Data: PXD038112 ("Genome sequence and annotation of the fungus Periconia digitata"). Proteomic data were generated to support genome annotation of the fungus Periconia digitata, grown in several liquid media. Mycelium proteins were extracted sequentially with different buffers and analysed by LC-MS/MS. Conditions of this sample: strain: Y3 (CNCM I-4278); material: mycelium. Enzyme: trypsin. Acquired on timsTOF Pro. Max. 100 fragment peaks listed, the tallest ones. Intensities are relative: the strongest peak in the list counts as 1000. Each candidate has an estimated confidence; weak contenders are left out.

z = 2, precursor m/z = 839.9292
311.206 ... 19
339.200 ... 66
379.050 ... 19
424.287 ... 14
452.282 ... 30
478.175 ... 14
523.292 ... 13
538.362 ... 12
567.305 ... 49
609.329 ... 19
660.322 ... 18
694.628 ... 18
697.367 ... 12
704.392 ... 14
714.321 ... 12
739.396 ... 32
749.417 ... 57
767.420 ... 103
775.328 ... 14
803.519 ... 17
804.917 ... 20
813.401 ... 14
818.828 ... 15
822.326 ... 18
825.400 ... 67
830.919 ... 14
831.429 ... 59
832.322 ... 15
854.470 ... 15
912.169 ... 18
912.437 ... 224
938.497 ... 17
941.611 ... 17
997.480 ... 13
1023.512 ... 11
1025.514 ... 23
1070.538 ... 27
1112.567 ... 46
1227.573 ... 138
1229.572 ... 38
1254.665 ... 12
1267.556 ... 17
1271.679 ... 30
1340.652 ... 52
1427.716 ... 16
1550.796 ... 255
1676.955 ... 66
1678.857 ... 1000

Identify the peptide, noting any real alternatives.
1. AGPLIDSISTDLSSFR (99%)

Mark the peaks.
a4 (311.21), b4 (339.20), a5 (424.29), b5 (452.28), b6 (567.31), y5 (609.33), b8-H2O (749.42), b8 (767.42), y7 (825.40), parent-H2O++ (830.92), y8 (912.44), y9 (1025.51), b11 (1070.54), y11 (1227.57), y12 (1340.65), y14 (1550.80), parent (1678.86)

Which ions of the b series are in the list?
b4, b5, b6, b8 and b11.

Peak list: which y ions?
y5, y7, y8, y9, y11, y12 and y14.

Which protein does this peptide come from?
Carboxylic ester hydrolase (PDIGIT_LOCUS9791, A0A9W4UKR8), residues 379 to 394.

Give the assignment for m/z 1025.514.
The ion observed at m/z 1025.514 is y9. It represents the last 9 residues (ISTDLSSFR), charge 1+.